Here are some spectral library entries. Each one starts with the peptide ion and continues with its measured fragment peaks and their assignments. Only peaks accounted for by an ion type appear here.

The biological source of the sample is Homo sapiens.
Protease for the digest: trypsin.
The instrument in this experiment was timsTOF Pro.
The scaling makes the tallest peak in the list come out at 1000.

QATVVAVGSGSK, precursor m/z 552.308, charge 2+
283.141   106 "b3-H2O"; 284.128   34 "b3-NH3"; 291.169   69 "y3"; 301.155   31 "b3"; 371.229   42 "int ATVV"; 378.196   99 "y4";
382.207   139 "b4-H2O"; 383.195   130 "b4-NH3"; 400.219   64 "b4"; 417.212   35 "y5-H2O"; 435.222   535 "y5"; 481.277   74 "b5-H2O";
482.265   116 "b5-NH3"; 516.269   25 "y6-H2O"; 534.293   521 "y6"; 543.302   642 "prec-H2O²⁺"; 587.314   89 "y7-H2O"; 605.327   1000 "y7";
651.379   53 "b7-H2O"; 686.384   28 "y8-H2O"; 704.396   947 "y8"; 708.398   26 "b8-H2O"; 803.459   337 "y9"; 886.507   58 "y10-H2O";
904.511   500 "y10"; 939.490   28 "b11-H2O"; 975.548   109 "y11"
Confidence: 99%

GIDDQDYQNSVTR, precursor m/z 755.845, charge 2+
359.118   237 "int DDQ"; 401.173   126 "b4"; 462.269   420 "y4"; 474.148   325 "int DDQD"; 483.217   127 "y8-NH3²⁺"; 511.209   141 "b5-H2O";
558.290   173 "y5-H2O"; 576.310   985 "y5"; 613.276   123 "y10²⁺"; 644.249   275 "b6"; 687.343   146 "y6-NH3"; 704.365   1000 "y6";
746.844   222 "prec-H2O²⁺"; 867.434   838 "y7"; 964.433   183 "y8-H2O"; 982.462   944 "y8"; 1093.496   146 "y9-NH3"; 1110.510   122 "y9";
1111.519   125 "y9 isotope"; 1225.541   178 "y10"; 1340.573   387 "y11"
Confidence: 99%

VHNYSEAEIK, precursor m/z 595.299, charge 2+
237.137   232 "b2"; 252.109   64 "int HN"; 260.199   144 "y2"; 351.179   306 "b3"; 371.230   44 "y3-H2O"; 389.241   39 "y3";
417.163   106 "int SEAE"; 460.275   102 "y4"; 494.189   66 "int NYSE"; 545.763   739 "y9²⁺"; 583.263   100 "b5-H2O"; 676.347   224 "y6";
730.313   124 "b6"; 773.359   39 "a7"; 801.348   191 "b7"; 839.417   293 "y7"; 930.395   295 "b8"; 953.454   1000 "y8";
1043.488   90 "b9"
Confidence: 99%

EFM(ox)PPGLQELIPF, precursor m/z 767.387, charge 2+
263.140   1000 "y2"; 277.119   47 "b2"; 406.142   127 "b3-H2O"; 424.159   111 "b3"; 484.280   60 "int LQEL"; 493.279   177 "int PPGLQ";
622.318   299 "int PPGLQE"; 675.280   65 "b6"; 724.363   44 "b7-CH4SO"; 788.369   101 "b7"; 916.417   177 "b8"; 1027.446   125 "b9-H2O";
1045.467   272 "b9"; 1158.545   253 "b10"; 1159.551   264 "b10 isotope"; 1271.628   312 "b11"
Confidence: 95%

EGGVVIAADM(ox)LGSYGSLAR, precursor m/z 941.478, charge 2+
313.190   129 "int GGVV"; 315.166   124 "a4"; 325.149   161 "b4-H2O"; 343.162   444 "b4"; 414.236   287 "a5"; 424.220   382 "b5-H2O";
442.232   1000 "b5"; 486.264   71 "y5-NH3"; 503.296   249 "y5"; 527.318   214 "a6"; 537.307   326 "b6-H2O"; 555.313   701 "b6";
598.357   117 "a7"; 608.339   179 "b7-H2O"; 626.353   649 "b7"; 666.361   224 "y6"; 697.385   307 "b8"; 720.859   126 "y14²⁺";
753.387   366 "y7"; 770.396   74 "y15²⁺"; 770.892   115 "y15²⁺ isotope"; 810.414   860 "y8"; 923.497   216 "y9"; 932.954   95 "prec-NH3²⁺";
959.461   168 "b10"; 1070.535   183 "y10"; 1121.565   113 "y11-CH4SO"; 1129.546   76 "b12"; 1185.553   534 "y11"; 1256.595   497 "y12";
1327.630   741 "y13"; 1440.713   235 "y14"; 1441.711   319 "y14 isotope"
Confidence: 99%